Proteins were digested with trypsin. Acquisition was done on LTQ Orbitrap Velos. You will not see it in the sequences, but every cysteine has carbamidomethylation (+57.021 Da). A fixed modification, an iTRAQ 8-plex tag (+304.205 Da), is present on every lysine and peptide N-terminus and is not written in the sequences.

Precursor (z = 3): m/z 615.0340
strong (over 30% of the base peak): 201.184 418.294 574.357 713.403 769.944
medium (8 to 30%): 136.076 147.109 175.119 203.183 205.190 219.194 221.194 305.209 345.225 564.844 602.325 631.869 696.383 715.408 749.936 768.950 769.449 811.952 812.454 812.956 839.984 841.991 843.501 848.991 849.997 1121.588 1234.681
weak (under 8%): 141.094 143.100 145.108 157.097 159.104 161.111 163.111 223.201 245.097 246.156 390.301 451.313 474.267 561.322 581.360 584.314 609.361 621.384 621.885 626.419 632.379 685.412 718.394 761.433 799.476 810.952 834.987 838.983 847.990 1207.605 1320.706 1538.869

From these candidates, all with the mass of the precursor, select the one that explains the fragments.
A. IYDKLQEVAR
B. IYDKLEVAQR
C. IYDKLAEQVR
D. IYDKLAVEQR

It's A: IYDKLQEVAR. How many b and y ions does each candidate match? 18 for A, 12 for B, 12 for C and 12 for D.

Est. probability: 99%
Peak identities: 175.12: y1 | 246.16: y2 | 345.23: y3 | 474.27: y4 | 602.33: y5 | 715.41: y6 | 574.36: y7²⁺ | 631.87: y8²⁺ | 713.40: y9²⁺ | 418.29: b1 | 581.36: b2 | 696.38: b3 | 564.84: b4²⁺ | 621.38: b5²⁺ | 685.41: b6²⁺ | 749.94: b7²⁺ | 799.48: b8²⁺ | 834.99: b9²⁺ | 584.31: y5-H2O | 390.30: a1 | 609.36: precursor-NH3³⁺ | 136.08: immonium Y | 305.21: intact tag | 621.89: b5²⁺ iso1